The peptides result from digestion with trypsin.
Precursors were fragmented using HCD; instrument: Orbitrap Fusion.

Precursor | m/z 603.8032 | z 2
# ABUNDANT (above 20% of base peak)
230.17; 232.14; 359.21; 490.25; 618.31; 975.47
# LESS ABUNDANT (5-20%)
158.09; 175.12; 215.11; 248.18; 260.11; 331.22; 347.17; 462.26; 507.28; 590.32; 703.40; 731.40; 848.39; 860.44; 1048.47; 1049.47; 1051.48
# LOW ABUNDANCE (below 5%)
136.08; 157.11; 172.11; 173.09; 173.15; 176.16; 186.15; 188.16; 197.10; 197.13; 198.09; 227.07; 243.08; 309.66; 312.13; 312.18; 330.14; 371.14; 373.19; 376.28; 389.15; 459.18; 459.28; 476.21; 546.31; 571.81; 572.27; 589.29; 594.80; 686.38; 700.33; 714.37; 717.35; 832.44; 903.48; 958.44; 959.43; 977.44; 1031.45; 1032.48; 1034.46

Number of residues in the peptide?
Its length is 8 residues.

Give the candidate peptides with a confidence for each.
{"[TMT6plex]-EMQLEDGR": "99%"}

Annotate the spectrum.
y1+ +R (175.12), y2+ +G (232.14), y3+ +D (347.17), y4+ +E (476.21), y5+ +L (589.29), y6+ +Q (717.35), y7+ +M (848.39), b1+ +[TMT6plex]-E (359.21), b2+ +M (490.25), b3+ +Q (618.31), b4+ +L (731.40), b5+ +E (860.44), b6+ +D (975.47), b7+ +G (1032.48), y1-H2O+ (157.11), y1-NH3+ (158.09), y2-NH3+ (215.11), y3-NH3+ (330.14), y4-NH3+ (459.18), y5-NH3+ (572.27), y6-NH3+ (700.33), b4-NH3+ (714.37), b6-NH3+ (958.44), a1+ (331.22), a2+ (462.26), a3+ (590.32), a4+ (703.40), a5+ (832.44), p-H2O++ (594.80), internal MQ (260.11), internal MQL (373.19), whole tag (230.17)

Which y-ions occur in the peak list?
y1, y2, y3, y4, y5, y6 and y7.

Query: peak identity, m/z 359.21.
The annotation at m/z 359.21 is b1+, which stands for the first residue (E), charge 1+.

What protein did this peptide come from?
von Willebrand factor A domain-containing protein 8 (Vwa8, A0A0G2K3W1), residues 196 to 203.